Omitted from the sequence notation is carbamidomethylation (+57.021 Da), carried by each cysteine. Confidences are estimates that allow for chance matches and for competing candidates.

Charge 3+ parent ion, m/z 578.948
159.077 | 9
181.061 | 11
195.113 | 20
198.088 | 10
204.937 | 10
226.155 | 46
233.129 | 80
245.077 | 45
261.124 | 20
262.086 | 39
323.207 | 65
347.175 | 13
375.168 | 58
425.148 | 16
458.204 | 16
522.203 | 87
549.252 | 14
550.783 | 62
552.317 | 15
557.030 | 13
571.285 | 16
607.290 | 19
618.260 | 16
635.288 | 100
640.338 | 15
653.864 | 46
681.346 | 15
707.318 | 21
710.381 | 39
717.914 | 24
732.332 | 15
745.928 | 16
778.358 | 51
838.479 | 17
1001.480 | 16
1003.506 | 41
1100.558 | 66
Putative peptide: PYNM(ox)LPPKAASGTKED (90%)
Modifications: oxidation on M4
Monoisotopic mass: 1733.8294 Da
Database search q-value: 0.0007
Measured neutral mass: 1733.822 Da
Annotation:
- 549.252: y5
- 707.318: y7 +AS
- 778.358: y8 +A
- 1003.506: y10 +PK
- 1100.558: y11 +P
- 550.783: y11²⁺
- 261.124: b2 +PY
- 375.168: b3 +N
- 522.203: b4 +M(ox)
- 635.288: b5 +L
- 732.332: b6 +P
- 245.077: y2-H2O
- 458.204: b4-CH4SO
- 571.285: b5-CH4SO
- 618.260: b5-NH3
- 233.129: a2
- 347.175: a3
- 607.290: a5
- 159.077: int. AS
- 195.113: int. PP
- 226.155: int. PK
- 262.086: int. NM(ox)
- 323.207: int. PPK
- 425.148: int. YNM(ox)
- 552.317: int. PPKAAS

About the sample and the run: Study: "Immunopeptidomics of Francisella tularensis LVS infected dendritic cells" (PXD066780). Was there a digestion step? No, the peptides were measured without protease treatment. The instrument was Q Exactive.